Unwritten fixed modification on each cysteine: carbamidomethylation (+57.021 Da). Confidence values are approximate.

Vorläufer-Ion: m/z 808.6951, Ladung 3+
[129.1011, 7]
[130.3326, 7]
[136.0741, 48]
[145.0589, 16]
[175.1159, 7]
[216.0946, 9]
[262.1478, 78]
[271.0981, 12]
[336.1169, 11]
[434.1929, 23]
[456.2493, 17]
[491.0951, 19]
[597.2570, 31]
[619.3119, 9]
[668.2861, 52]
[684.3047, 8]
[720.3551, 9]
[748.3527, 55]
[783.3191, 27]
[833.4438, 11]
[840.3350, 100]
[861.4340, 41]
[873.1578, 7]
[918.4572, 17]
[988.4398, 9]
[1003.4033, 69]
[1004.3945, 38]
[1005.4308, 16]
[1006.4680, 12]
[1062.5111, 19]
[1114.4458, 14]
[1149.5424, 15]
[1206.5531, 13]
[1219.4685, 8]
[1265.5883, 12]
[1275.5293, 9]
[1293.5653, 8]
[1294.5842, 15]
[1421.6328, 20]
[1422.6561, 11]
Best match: ARLDYELGSGSGSQYGDAYGDSR
Reliability: 0.99
Next best: none close
Modified residues: none
Chemical formula: C101H150N30O40
Mass error: +0.4 ppm
Matched intensity: 79%
Bonds covered: 16 of 22
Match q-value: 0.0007
Observed mass: 2423.063 Da
Order not shown by the fragments: A1-D4, S9-G10, S13-Q14, G20-D21
What each peak is:
- 175.1159: y1+
- 262.1478: y2+
- 434.1929: y4+
- 597.2570: y5+
- 668.2861: y6+
- 783.3191: y7+
- 840.3350: y8+
- 1003.4033: y9+
- 1275.5293: y12+
- 456.2493: b4+
- 619.3119: b5+
- 748.3527: b6+
- 861.4340: b7+
- 918.4572: b8+
- 1062.5111: b10+
- 1149.5424: b11+
- 1206.5531: b12+
- 1421.6328: b14+
- 1114.4458: y10-NH3+
- 720.3551: a6+
- 833.4438: a7+
- 145.0589: GS internal
- 216.0946: SQ internal
- 336.1169: YGD internal
- 136.0741: imm. Y

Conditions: The study identifies Nicotiana benthamiana proteins that bind RNA fragments or signal sequences involved in selective small-RNA accumulation. RNA baits were used to trap interacting proteins, which were then identified by LC-MS/MS. RNA-centric pull-down of plant proteins with RNA fragment baits; proteomic LC-MS/MS on an Orbitrap Exploris 480. Conditions of this sample: organism: Nicotiana benthamiana. The proteins underwent trypsin digestion. Precursors were fragmented using HCD; instrument: Orbitrap Exploris 480.